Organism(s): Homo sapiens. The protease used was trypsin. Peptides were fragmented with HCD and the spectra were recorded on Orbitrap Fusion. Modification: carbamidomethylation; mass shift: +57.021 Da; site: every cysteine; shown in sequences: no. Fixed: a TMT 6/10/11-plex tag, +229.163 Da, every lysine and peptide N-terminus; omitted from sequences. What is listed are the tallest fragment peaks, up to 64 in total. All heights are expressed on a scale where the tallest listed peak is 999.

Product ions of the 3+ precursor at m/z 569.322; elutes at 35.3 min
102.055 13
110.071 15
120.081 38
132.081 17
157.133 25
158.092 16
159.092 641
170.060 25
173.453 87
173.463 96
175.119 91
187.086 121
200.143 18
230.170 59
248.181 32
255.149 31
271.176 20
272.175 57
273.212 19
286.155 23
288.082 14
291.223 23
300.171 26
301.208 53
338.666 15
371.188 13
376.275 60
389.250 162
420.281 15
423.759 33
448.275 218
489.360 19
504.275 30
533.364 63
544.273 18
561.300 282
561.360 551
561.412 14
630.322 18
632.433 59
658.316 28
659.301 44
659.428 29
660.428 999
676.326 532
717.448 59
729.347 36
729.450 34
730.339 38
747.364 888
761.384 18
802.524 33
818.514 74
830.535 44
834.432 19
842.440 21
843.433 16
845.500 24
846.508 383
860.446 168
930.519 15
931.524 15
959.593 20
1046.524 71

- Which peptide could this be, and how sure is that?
  AFIVWLAN[Deamidated]GDTLR
Match confidence: high
Alternative assignments: none

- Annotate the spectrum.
  y(1) 175.12, y(3) 389.25, y(4) 504.28, y(5) 561.30, y(6) 676.33, y(6)^2 338.67, y(7) 747.36, y(8) 860.45, y(9) 1046.52, b(1) 301.21, b(2) 448.28, b(3) 561.36, b(4) 660.43, b(5) 846.51, b(6) 959.59, y(1)-17 158.09, y(2)-17 271.18, y(5)-17 544.27, y(6)-18 658.32, y(6)-17 659.30, y(7)-18 729.35, y(7)-17 730.34, y(8)-18 842.44, a(1) 273.21, a(2) 420.28, a(3) 533.36, a(4) 632.43, a(5) 818.51, WL-28 internal 272.18, VW internal 286.16, N[Deamidated]GD internal 288.08, WL internal 300.17, immonium F 120.08, immonium W 159.09, intact tag 230.17

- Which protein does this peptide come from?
  Transducin beta-like protein 2 (TBL2, Q9Y4P3), residues 150 to 162.

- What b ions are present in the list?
  b1, b2, b3, b4, b5 and b6.

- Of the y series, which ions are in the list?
  y1, y3, y4, y5, y6, y7, y8 and y9.

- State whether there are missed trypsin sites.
  No missed cleavages.